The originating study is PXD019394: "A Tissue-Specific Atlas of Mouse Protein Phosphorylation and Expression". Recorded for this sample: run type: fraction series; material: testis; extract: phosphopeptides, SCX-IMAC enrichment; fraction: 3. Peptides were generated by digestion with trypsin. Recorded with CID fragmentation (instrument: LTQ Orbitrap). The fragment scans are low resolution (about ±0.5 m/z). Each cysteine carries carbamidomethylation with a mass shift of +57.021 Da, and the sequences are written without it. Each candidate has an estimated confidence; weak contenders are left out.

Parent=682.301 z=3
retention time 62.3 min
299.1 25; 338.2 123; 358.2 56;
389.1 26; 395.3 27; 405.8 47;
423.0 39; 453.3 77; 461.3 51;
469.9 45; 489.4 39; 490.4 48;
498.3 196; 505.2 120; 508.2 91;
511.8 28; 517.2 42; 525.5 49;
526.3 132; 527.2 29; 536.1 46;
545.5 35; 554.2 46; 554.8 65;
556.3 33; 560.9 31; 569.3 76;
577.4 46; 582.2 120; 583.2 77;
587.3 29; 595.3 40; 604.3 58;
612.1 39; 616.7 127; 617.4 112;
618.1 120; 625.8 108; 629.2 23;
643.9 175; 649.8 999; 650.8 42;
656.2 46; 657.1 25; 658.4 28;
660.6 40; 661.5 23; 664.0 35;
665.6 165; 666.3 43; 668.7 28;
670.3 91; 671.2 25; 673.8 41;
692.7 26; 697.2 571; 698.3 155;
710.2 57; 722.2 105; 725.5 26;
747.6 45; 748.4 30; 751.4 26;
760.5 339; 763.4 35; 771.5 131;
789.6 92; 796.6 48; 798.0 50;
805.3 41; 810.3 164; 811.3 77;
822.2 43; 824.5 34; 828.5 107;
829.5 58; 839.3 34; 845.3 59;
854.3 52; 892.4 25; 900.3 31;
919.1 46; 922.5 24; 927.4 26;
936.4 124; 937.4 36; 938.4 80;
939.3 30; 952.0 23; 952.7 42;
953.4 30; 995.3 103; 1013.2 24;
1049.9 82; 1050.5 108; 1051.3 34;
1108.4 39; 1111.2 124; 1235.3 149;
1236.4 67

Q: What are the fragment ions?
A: 338.2 [y2], 453.3 [y3], 582.2 [y4], 697.2 [y5], 810.3 [y6], 938.4 [y7], 995.3 [y8], 498.3 [y8 2+], 1108.4 [y9], 760.5 [y12 2+], 1050.5 [b9], 1235.3 [b11], 618.1 [b11 2+], 508.2 [b5-H2O], 595.3 [b6-H3PO4], 839.3 [b8-H3PO4], 505.2 [b10-H3PO4 2+], 625.8 [b12-H3PO4 2+], 649.8 [precursor-H3PO4 3+], 698.3 [y5 iso1], 811.3 [y6 iso1], 939.3 [y7 iso1], 1236.4 [b11 iso1]

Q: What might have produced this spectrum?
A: EEGPLS[Phospho]PFLGQLDEDYR
Estimated confidence: 99%

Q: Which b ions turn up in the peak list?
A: b9 and b11.

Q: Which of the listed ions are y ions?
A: y2, y3, y4, y5, y6, y7, y8, y9 and y12.

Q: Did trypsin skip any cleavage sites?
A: None present.